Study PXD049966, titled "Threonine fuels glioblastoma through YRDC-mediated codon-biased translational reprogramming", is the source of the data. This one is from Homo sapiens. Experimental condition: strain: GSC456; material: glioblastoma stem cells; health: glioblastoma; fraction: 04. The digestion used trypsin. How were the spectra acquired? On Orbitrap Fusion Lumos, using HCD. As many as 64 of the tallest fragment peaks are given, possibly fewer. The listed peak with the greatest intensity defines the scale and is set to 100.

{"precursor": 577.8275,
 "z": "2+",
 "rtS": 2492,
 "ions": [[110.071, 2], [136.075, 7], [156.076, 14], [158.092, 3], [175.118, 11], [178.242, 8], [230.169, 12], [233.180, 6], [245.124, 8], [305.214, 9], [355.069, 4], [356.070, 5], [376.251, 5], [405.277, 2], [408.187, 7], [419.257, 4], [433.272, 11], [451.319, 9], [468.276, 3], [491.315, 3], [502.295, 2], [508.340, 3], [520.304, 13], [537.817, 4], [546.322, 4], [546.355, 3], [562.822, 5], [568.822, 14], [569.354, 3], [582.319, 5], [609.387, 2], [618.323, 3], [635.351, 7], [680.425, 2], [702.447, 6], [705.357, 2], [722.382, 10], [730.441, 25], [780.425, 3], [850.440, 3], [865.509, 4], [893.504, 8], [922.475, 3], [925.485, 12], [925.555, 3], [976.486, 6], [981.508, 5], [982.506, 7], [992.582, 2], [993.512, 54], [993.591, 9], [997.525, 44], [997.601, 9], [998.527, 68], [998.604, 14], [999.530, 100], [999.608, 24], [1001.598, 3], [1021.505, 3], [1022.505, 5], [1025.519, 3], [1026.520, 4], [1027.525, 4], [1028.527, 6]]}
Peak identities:
| m/z | ion |
|---|---|
| 730.44 | b4 |
| 568.82 | p-H2O 2+ |
| 520.30 | b2 |
| 433.27 | b1 |
| 175.12 | y1 |
| 722.38 | y6 |
| 305.21 | intact tag |
| 245.12 | y2-NH3 |
| 893.50 | b5 |
| 635.35 | y5 |
| 408.19 | y3-NH3 |
| 136.08 | imm. Y |
| 702.45 | a4 |
| 865.51 | a5 |
| 158.09 | y1-NH3 |
| 618.32 | y5-NH3 |
| 502.30 | b2-H2O |
| 705.36 | y6-NH3 |
| 405.28 | a1 |
Candidate: (tmtpro)-QSPLYSR
How sure: high
Alternative assignments: none in contention
Modified residues: a TMTpro tag on the N-terminus
Calculated monoisotopic mass: 1153.6416 Da
Share of listed intensity explained: 23%
Observed mass: 1153.640 Da